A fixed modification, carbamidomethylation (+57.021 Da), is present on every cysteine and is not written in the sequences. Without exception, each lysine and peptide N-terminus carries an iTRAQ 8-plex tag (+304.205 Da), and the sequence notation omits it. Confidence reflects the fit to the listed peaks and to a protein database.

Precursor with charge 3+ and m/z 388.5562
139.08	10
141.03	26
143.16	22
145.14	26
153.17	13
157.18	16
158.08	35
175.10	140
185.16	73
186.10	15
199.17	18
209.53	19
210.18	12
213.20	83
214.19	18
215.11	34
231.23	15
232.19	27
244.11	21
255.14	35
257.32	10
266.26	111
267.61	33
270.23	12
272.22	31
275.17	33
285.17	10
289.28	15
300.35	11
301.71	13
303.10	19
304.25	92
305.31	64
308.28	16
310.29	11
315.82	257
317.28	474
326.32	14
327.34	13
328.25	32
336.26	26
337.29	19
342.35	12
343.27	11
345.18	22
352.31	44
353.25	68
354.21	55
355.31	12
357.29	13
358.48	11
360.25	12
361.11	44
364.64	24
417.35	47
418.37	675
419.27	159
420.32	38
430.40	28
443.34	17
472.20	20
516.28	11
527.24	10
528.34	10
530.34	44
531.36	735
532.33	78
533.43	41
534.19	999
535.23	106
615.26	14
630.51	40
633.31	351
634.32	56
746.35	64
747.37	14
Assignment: LLVDDER (almost certain)
Calculated mass: 1162.6501 Da
Precursor mass error: -2.8 ppm
Share of listed intensity explained: 73%
Cleavages seen: 5 of 6
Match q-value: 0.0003
From protein: Alpha-mannosidase (Man2b1, F7FG85)
Location: 828-834
Observed mass: 1162.647 Da
Order taken from the database: none
Fragment ions:
534.19 y4
531.36 b2
418.37 b1
317.28 y5^2
633.31 y5
315.82 b3^2
175.10 y1
266.26 b2^2
535.23 y4 M+1
304.25 y2
532.33 b2 M+1
746.35 y6
634.32 y5 M+1
630.51 b3
158.08 y1-NH3
267.61 y4^2
747.37 y6 M+1

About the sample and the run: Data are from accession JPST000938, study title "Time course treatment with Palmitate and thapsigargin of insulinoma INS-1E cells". Sample: Rattus rattus. The sample: material: INS-1E insulinoma cells; strain: INS-1E. Enzyme used for proteolysis: trypsin. The measurements used LTQ Orbitrap Velos as the mass spectrometer and CID for fragmentation. MS2 resolution: low (0.5 m/z tolerance).